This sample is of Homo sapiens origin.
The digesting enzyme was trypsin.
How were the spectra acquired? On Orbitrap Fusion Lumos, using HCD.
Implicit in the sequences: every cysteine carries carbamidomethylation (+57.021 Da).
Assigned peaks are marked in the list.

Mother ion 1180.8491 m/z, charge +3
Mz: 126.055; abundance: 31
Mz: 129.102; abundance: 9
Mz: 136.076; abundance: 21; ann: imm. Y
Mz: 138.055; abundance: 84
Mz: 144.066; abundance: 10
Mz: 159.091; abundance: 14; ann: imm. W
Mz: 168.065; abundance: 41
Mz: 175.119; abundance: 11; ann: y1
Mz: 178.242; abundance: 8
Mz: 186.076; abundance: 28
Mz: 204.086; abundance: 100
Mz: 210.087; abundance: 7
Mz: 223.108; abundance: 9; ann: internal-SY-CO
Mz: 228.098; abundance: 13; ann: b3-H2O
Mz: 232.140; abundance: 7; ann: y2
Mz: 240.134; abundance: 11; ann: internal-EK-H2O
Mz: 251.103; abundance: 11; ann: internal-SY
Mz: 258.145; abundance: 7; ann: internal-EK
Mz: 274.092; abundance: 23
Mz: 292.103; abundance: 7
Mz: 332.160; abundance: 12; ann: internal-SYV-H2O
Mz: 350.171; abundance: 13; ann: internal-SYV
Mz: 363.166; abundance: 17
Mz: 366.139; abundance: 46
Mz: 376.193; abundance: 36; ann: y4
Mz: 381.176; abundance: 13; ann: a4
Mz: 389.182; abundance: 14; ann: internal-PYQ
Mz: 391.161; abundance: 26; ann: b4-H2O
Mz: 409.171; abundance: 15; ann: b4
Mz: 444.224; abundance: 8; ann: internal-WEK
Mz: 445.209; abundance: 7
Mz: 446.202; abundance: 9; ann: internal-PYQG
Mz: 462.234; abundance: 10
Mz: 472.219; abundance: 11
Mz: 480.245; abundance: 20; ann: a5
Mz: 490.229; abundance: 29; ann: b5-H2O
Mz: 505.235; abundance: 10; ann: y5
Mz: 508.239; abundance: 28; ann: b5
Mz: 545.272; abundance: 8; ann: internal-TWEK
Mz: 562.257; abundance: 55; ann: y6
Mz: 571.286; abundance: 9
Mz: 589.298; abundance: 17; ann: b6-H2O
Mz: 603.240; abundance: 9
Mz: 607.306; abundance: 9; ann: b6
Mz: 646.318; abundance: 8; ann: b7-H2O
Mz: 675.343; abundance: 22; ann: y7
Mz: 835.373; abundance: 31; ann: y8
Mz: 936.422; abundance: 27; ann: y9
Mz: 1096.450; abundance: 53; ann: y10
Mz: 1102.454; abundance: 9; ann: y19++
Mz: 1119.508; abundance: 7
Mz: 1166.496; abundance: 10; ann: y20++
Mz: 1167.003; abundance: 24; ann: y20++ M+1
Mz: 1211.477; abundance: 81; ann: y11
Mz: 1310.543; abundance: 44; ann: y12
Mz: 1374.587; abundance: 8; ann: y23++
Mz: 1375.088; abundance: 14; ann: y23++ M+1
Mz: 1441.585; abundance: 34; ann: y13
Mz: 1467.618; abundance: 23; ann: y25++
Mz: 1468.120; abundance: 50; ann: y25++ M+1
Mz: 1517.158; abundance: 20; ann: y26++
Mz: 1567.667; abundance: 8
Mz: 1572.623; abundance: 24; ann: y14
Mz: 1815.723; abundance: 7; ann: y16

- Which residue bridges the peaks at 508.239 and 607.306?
  A difference of 99.067 is observed; it matches valine (V), residue mass 99.068.

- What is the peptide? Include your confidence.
  GTSYVVGETWEKPYQGWMMVDCTCLGEGSGR
ID confidence: firm, 99%

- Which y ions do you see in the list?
  y1, y2, y4, y5, y6, y7, y8, y9, y10, y11, y12, y13, y14, y16, y19, y20, y23, y25 and y26.

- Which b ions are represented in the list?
  b4, b5 and b6.